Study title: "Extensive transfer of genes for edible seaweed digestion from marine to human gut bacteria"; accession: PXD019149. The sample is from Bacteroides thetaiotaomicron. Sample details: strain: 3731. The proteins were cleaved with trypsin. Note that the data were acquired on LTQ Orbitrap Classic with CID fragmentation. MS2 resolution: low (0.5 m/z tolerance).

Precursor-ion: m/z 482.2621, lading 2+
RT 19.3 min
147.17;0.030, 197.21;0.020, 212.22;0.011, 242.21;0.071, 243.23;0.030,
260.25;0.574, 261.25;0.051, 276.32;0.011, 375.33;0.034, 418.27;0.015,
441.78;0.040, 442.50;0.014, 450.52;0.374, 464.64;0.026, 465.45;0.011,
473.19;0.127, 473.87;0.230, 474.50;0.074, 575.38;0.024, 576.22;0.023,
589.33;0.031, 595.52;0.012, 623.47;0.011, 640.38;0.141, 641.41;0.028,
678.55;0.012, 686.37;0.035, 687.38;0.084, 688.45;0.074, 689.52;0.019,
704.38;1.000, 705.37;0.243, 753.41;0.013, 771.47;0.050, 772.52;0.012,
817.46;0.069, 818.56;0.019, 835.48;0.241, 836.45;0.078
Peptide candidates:
1) KM[Oxidation]LAEDLK: 0.99
PTMs: oxidation on M2
Elemental formula: C41H74N10O14S
Calculated mass: 962.5107 Da
Precursor error: -1.1 ppm
Bonds covered: 5 of 7
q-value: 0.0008
Protein: Large ribosomal subunit protein bL9 (rplI, Q8A5S7)
Fragment matches:
m/z 147.17: y1
m/z 242.21: y2-H2O
m/z 260.25: y2
m/z 375.33: y3
m/z 473.19: prec-H2O(2+)
m/z 575.38: y5
m/z 589.33: b5
m/z 686.37: b6-H2O
m/z 687.38: b6-NH3
m/z 704.38: b6
m/z 705.37: b6 13C
m/z 835.48: y7
m/z 836.45: y7 13C